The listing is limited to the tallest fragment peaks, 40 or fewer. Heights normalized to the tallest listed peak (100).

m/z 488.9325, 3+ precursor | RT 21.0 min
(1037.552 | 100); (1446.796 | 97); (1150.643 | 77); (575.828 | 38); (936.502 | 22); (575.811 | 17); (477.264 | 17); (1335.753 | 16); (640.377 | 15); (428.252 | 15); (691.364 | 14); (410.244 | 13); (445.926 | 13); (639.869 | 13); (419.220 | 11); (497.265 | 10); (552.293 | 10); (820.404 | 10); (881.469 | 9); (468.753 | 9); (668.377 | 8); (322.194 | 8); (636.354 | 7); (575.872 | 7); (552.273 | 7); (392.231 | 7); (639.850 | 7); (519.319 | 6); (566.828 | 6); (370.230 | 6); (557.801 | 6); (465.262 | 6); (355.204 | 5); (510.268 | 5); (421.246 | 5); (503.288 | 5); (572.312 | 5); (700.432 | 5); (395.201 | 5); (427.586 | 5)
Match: EGKLTVERETFR
Confidence: confident
Also possible: none
Explained intensity: 56%
Bonds covered: 8 of 11
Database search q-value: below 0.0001
Peaks accounted for:
y2+ 322.194
b4-H2O+ 410.244
y6++ 419.220
b4+ 428.252
y11+++ 445.926
y7++ 468.753
y8-H2O++ 510.268
y4+ 552.273
b10++ 572.312
y9++ 575.811
y10++ 639.869
y11++ 668.377
y5-NH3+ 691.364
y6-NH3+ 820.404
y7+ 936.502
y8+ 1037.552
y9+ 1150.643
y11+ 1335.753

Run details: Sample species: Arabidopsis thaliana. Seedling proteins extracted in sucrose/Tris buffer, anti-GFP magnetic bead immunoprecipitation, DTT reduction, iodoacetamide alkylation, trypsin digestion; Easy-nLC 1200 coupled to timsTOF Pro LC-MS/MS. Proteolysis was carried out with trypsin. The fragmentation method was CID, and the measurements were made on timsTOF Pro.